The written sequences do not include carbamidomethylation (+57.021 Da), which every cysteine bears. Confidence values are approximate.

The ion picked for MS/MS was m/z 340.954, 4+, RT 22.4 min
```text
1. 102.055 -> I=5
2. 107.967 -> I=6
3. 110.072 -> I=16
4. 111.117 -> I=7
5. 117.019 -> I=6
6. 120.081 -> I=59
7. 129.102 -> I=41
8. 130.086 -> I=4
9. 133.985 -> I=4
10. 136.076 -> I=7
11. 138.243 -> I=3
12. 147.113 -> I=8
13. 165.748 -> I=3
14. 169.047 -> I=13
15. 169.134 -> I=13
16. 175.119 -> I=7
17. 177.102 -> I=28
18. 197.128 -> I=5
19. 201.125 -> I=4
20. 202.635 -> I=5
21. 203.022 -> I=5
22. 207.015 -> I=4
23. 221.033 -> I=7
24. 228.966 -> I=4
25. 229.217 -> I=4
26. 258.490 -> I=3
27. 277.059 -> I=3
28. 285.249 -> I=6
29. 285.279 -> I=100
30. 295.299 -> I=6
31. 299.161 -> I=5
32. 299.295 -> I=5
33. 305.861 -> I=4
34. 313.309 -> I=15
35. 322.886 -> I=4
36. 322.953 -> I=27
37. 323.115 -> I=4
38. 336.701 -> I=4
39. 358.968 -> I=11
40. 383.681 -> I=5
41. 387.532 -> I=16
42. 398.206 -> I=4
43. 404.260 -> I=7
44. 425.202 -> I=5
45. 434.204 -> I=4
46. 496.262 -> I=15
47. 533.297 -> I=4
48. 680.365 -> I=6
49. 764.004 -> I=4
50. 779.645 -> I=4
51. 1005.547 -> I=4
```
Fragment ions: 102.06 E immonium | 120.08 F immonium | 175.12 y1 | 202.64 y3(2+) | 336.70 precursor-NH3(4+) | 398.21 y6(2+) | 404.26 y3 | 496.26 y8(2+) | 533.30 y4 | 680.37 y5
Putative peptide: LKKPVDFETKR
Conf.: 99%
Elemental formula: C62H105N17O17
Calculated mass: 1359.7874 Da
Backbone bonds with an ion: 6 of 10
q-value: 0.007
Source protein: Cadherin-11 (Cdh11, P55288)
Taxon: Mus musculus
Precursor neutral mass: 1359.787 Da
Order taken from the database: L1-K3, P4-V5, T9-K10

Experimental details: Sample: Mus musculus. Sample details: material: cerebrospinal fluid; time: adult. The sample was digested using trypsin. Fragment spectra were generated by HCD and measured on Q Exactive.